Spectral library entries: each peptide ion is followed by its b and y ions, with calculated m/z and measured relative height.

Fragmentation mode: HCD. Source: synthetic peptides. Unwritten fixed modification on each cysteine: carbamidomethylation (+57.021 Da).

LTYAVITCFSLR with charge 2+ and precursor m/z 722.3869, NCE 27
- 175.119 5 y1
- 215.139 14 b2
- 288.203 3 y2
- 375.235 11 y3
- 378.202 12 b3
- 449.239 27 b4
- 522.303 21 y4
- 548.308 24 b5
- 615.321 11 y10^2
- 665.845 4 y11^2
- 682.334 32 y5
- 783.382 69 y6
- 896.466 100 y7
- 995.534 58 y8
- 1066.571 39 y9
- 1229.635 29 y10

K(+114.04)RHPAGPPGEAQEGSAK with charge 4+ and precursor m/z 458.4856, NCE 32
- 147.113 11 y1
- 218.150 11 y2
- 254.477 2 b6^3
- 268.656 2 b3^2
- 286.828 2 b7^3
- 305.182 6 y3
- 310.156 3 y6^2
- 317.183 1 b4^2
- 319.179 2 b8^3
- 338.186 2 b9^3
- 345.674 2 y7^2
- 352.701 5 b5^2
- 362.203 35 y4
- 381.212 65 b6^2
- 399.246 7 b2
- 429.738 59 b7^2
- 478.265 12 b8^2
- 491.246 46 y5
- 506.775 88 b9^2
- 536.305 26 b3
- 571.297 100 b10^2
- 606.815 21 b11^2
- 619.305 24 y6
- 670.845 5 b12^2
- 690.342 21 y7
- 704.395 19 b5
- 761.417 29 b6
- 819.384 2 y8
- 858.469 2 b7
- 876.406 3 y9

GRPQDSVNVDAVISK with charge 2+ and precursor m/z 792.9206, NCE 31
- 147.113 25 y1
- 214.130 13 b2
- 234.145 100 y2
- 347.229 57 y3
- 427.709 17 b8^2
- 439.241 3 b4
- 446.297 11 y4
- 477.244 22 b9^2
- 517.334 26 y5
- 534.757 58 b10^2
- 554.268 26 b5
- 570.276 76 b11^2
- 619.810 21 b12^2
- 632.361 8 y6
- 641.300 7 b6
- 676.352 2 b13^2
- 686.359 10 y13^2
- 719.868 4 b14^2
- 731.430 4 y7
- 740.369 16 b7
- 845.473 4 y8
- 854.411 22 b8
- 953.480 12 b9
- 1031.573 9 y10
- 1068.507 62 b10
- 1139.544 75 b11
- 1146.600 4 y11
- 1238.612 97 b12
- 1351.696 46 b13
- 1371.711 9 y13
- 1438.729 11 b14

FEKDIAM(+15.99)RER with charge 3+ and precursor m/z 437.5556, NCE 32
- 175.119 21 y1
- 277.118 21 b2
- 304.162 4 y2
- 339.671 4 y5^2
- 396.213 47 y6^2
- 453.727 40 y7^2
- 517.774 100 y8^2
- 520.240 9 b4
- 582.296 60 y9^2

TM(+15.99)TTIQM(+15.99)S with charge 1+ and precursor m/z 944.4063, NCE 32
- 249.090 100 b2
- 253.085 50 y2
- 350.138 56 b3
- 381.144 94 y3
- 451.186 52 b4
- 564.270 38 b5

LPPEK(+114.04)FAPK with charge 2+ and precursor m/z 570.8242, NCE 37
- 147.113 9 y1
- 211.144 14 b2
- 244.166 45 y2
- 315.203 8 y3
- 437.239 3 b4
- 462.271 11 y4
- 465.756 32 y7^2
- 514.282 61 y8^2
- 704.409 13 y5
- 833.452 11 y6
- 930.504 100 y7
- 1027.557 10 y8

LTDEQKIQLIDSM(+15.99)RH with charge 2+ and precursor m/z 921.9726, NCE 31
- 156.077 23 y1
- 215.139 8 b2
- 312.178 8 y2
- 330.166 23 b3
- 459.209 46 b4
- 546.245 77 y4
- 587.267 54 b5
- 628.843 23 y10^2
- 661.272 69 y5
- 715.362 46 b6
- 757.393 23 y12^2
- 774.356 54 y6
- 814.907 23 y13^2
- 828.446 100 b7
- 844.438 15 b14^2
- 865.431 15 y14^2
- 887.440 54 y7
- 956.505 38 b8
- 1015.499 85 y8
- 1069.589 23 b9
- 1128.583 69 y9
- 1182.673 15 b10
- 1256.678 31 y10
- 1297.700 15 b11

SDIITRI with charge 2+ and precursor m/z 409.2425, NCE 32
- 203.066 18 b2
- 288.203 3 y2
- 316.150 6 b3
- 389.251 66 y3
- 502.335 100 y4
- 615.419 44 y5
- 730.446 9 y6

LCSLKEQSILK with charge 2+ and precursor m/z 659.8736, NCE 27
- 147.113 44 y1
- 260.197 46 y2
- 274.122 46 b2
- 361.154 28 b3
- 373.281 5 y3
- 423.258 2 y7^2
- 460.313 8 y4
- 473.737 10 b8^2
- 474.238 9 b4
- 479.800 3 y8^2
- 523.316 39 y9^2
- 530.279 8 b9^2
- 586.821 3 b10^2
- 588.372 11 y5
- 602.333 4 b5
- 603.332 100 y10^2
- 717.414 37 y6
- 731.376 10 b6
- 845.509 42 y7
- 859.434 9 b7
- 946.466 17 b8
- 958.593 20 y8
- 1045.625 86 y9
- 1059.550 32 b9
- 1172.634 23 b10
- 1205.656 5 y10

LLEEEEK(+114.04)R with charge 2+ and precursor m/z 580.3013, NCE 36
- 175.119 13 y1
- 227.175 21 b2
- 356.218 3 b3
- 417.257 19 y2
- 546.299 14 y3
- 675.342 25 y4
- 804.385 47 y5
- 933.427 100 y6
- 1046.511 21 y7